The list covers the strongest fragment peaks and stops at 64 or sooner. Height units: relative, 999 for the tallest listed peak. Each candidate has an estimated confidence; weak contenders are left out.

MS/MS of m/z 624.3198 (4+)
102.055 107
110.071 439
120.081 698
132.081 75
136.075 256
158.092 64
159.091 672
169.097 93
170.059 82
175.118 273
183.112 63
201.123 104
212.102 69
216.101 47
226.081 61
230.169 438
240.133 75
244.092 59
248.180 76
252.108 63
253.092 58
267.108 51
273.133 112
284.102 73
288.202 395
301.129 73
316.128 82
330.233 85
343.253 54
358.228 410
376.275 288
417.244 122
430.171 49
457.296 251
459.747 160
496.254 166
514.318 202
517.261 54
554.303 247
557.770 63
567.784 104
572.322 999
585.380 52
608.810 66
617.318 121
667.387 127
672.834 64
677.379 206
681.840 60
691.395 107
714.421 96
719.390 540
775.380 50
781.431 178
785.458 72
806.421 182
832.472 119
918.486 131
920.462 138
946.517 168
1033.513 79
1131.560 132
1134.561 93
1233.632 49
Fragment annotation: 175.118: y1 +R, 288.202: y2 +L, 417.244: y3 +E, 554.303: y4 +H, 667.387: y5 +L, 781.431: y6 +N, 918.486: y7 +H, 459.747: y7^2, 1033.513: y8 +D, 517.261: y8^2, 1134.561: y9 +T, 567.784: y9^2, 1233.632: y10 +V, 617.318: y10^2, 681.840: y11^2 +E, 358.228: b1 +(+229.16)-Q, 457.296: b2 +V, 572.322: b3 +D, 719.390: b4 +F, 832.472: b5 +L, 946.517: b6 +N, 158.092: y1-17, 608.810: y10-17^2, 672.834: y11-18^2, 330.233: a1, 691.395: a4, 183.112: int(VT-18), 201.123: int(VT), 252.108: int(HN), 253.092: int(DH), 267.108: int(HE), 273.133: int(NW-28), 301.129: int(NW), 316.128: int(WE), 430.171: int(NWE), 102.055: imm E, 110.071: imm H, 120.081: imm F, 159.091: imm W, 230.169: cleaved tag
Leading candidate: (+229.16)-QVDFLNWEVTDHNLHELR
Est. probability: 99%
PTMs: a TMT 6/10/11-plex tag on the N-terminus; Elemental formula: C109[13C]4H169N30[15N]O33; Calculated monoisotopic mass: 2493.2604 Da; Error: -4.1 ppm; Explained intensity: 75%; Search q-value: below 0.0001; Taxon: Mus musculus; Measured neutral mass: 2493.250 Da

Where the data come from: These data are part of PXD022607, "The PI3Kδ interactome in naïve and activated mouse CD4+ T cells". The specimen is from Mus musculus. The digesting enzyme was trypsin. The spectra come from Q Exactive Plus, and fragmentation was by HCD.